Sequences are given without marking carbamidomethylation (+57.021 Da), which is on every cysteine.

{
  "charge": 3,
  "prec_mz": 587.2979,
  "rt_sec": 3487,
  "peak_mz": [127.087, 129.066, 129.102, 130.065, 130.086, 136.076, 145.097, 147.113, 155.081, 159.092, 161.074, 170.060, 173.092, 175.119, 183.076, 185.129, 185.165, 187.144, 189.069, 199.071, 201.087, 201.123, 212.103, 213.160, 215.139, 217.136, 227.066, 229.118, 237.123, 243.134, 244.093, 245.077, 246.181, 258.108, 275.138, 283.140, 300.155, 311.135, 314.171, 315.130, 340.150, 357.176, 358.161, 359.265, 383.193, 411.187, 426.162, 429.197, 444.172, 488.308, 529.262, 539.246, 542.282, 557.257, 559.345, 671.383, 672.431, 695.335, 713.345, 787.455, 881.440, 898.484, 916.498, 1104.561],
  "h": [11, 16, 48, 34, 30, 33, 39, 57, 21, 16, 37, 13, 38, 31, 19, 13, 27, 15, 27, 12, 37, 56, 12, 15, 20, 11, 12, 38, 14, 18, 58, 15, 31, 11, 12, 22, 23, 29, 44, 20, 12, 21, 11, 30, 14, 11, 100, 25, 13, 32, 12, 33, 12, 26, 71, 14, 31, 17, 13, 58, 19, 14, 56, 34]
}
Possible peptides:
  EAGADLVGMEDLAELVK 99%
Mods: none | Chemical formula: C75H126N18O28S | Theoretical neutral mass: 1758.8710 Da | Precursor error: +0.5 ppm | Explained intensity: 79% | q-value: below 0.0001 | Source protein: Large ribosomal subunit protein uL1 (rplA, B6ENR6) | Protein positions: 89-105 | Taxon: Aliivibrio salmonicida | Observed mass: 1758.872 Da | Order not fixed by the main ion series: E1-A2, A4-D5
Explained peaks: 129.066 int. AG | 129.102 y1-H2O | 130.086 y1-NH3 | 147.113 y1 | 161.074 int. GM-CO | 173.092 a2 | 183.076 b2-H2O | 185.129 int. LA | 185.165 int. LV-CO | 189.069 int. GM | 201.087 b2 | 201.123 int. DL-CO | 213.160 int. LV | 215.139 int. EL-CO | 227.066 int. ED-H2O | 229.118 int. DL | 243.134 int. EL | 244.093 int. GAD | 245.077 int. ED | 246.181 y2 | 258.108 b3 | 300.155 int. ADL | 311.135 b4-H2O | 314.171 int. LAE | 315.130 int. AGAD | 340.150 int. EDL-H2O | 357.176 int. GADL | 358.161 int. EDL | 359.265 y3 | 426.162 b5-H2O | 429.197 int. EDLA | 444.172 b5 | 488.308 y4 | 529.262 a6 | 539.246 b6-H2O | 557.257 b6 | 559.345 y5 | 672.431 y6 | 695.335 b8-H2O | 713.345 b8 | 787.455 y7 | 898.484 y8-H2O | 916.498 y8 | 1104.561 y10

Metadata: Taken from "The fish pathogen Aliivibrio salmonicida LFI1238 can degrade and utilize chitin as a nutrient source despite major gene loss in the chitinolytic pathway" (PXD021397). Source organism: Aliivibrio salmonicida LFI1238. Sample details: strain: LFI1238; medium: minimal medium with 1% beta-chitin as sole carbon source; time: mid-exponential phase. The proteins were cleaved with trypsin. Fragmentation: HCD; instrument: Q Exactive.